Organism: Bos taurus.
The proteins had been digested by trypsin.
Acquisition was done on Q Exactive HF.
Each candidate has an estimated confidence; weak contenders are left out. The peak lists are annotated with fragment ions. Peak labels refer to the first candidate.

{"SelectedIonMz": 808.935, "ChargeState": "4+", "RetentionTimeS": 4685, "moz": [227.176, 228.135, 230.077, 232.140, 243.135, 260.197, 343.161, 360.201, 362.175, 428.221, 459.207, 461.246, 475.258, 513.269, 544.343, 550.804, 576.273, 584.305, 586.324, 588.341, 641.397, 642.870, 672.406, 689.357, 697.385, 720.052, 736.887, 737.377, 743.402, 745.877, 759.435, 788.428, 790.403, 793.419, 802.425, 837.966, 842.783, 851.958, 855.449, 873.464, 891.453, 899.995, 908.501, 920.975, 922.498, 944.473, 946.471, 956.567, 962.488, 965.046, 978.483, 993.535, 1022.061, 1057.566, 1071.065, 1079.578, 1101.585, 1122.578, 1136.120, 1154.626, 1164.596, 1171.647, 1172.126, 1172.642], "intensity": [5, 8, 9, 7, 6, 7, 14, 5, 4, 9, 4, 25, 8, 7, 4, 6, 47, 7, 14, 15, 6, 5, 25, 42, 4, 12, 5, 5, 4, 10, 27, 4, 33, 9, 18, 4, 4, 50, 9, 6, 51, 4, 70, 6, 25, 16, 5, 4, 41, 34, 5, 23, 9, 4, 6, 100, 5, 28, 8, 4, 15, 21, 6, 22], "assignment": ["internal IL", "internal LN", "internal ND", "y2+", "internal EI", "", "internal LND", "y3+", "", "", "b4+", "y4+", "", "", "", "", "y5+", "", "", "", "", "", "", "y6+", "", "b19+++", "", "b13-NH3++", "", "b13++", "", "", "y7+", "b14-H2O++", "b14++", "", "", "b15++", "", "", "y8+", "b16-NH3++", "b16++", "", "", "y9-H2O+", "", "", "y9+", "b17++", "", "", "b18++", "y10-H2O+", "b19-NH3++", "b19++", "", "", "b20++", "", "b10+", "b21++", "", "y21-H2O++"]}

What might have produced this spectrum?
ISEEILGERHPQTIVLLNDLATTLDTQGR 0.99

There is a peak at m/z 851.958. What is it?
The identity of the m/z 851.958 peak is b15++: the first 15 residues (ISEEILGERHPQTIV), charge 2+.